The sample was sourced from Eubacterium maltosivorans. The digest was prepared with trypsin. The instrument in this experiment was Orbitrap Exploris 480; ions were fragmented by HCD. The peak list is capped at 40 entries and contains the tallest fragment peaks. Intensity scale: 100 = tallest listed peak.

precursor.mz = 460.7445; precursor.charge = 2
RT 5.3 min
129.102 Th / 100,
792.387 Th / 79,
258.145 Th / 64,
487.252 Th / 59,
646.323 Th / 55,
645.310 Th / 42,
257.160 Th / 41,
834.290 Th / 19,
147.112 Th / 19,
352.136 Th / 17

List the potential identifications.
KFGTPDQK
Probability correct: 99%
Alternative assignments: none close

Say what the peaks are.
y1+ 147.11; y4+ 487.25; y6+ 645.31; y7+ 792.39; b6+ 646.32; y1-H2O+ 129.10; y2-H2O+ 257.16; y2-NH3+ 258.15

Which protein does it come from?
Acyl-CoA dehydrogenase (CPZ25_015210, A0A4P9CAK9), residues 100 to 107.

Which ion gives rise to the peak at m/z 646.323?
The ion b6+ gives the peak at m/z 646.323; it corresponds to the first 6 residues (KFGTPD), charge 1+.

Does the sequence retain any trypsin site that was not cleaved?
1 left uncut: after K1.